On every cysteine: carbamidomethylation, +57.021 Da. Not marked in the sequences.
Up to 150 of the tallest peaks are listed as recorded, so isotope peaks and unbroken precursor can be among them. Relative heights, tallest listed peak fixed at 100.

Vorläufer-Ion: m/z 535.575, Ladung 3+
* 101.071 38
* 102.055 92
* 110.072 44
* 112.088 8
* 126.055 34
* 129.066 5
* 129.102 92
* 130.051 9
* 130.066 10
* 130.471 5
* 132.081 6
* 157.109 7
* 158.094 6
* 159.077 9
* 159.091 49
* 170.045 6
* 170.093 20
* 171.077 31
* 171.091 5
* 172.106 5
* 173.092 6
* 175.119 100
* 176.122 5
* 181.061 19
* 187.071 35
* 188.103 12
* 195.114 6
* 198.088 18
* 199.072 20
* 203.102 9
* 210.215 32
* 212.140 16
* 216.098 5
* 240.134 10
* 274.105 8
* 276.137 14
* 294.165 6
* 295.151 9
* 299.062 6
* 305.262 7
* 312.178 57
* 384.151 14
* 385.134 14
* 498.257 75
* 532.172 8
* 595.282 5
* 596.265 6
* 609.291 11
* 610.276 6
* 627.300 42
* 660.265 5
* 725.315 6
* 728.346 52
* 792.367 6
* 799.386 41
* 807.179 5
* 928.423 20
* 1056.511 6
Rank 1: QSGEM[Oxidation]KEATEWHR, very strong, 99%
Monoisotopic mass: 1603.7049 Da
Share of listed intensity explained: 70%
Bonds covered: 9 of 12
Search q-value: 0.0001
Organism: Cupriavidus necator
Precursor neutral mass: 1603.703 Da
Matched peaks: 175.119 -> y1, 312.178 -> y2, 498.257 -> y3, 627.300 -> y4, 728.346 -> y5, 799.386 -> y6, 928.423 -> y7, 1056.511 -> y8, 216.098 -> b2, 157.109 -> y1-H2O, 158.094 -> y1-NH3, 294.165 -> y2-H2O, 295.151 -> y2-NH3, 609.291 -> y4-H2O, 610.276 -> y4-NH3, 198.088 -> b2-H2O, 199.072 -> b2-NH3, 384.151 -> b4-H2O, 385.134 -> b4-NH3, 532.172 -> b5-NH3, 660.265 -> b6-NH3, 101.071 -> a1, 188.103 -> a2, 159.077 -> int GE-CO, 173.092 -> int AT, 187.071 -> int GE, 274.105 -> int SGE, 276.137 -> int M[Oxidation]K, 102.055 -> imm E, 110.072 -> imm H, 112.088 -> imm R-NH3, 159.091 -> imm W, 176.122 -> y1 13C

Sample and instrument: The sample originates from Cupriavidus necator H16. Sample conditions: strain: Re2058/pCB113 (derived from H16); material: promoter pull-down eluate from crude protein extract; medium: mineral salts medium with canola oil and urea; treatment: promoter DNA pull-down. Digestion: trypsin. These spectra were measured on Q Exactive HF. The peak lists were processed by MaxQuant, which moves fragments of known charge to their 1+ m/z.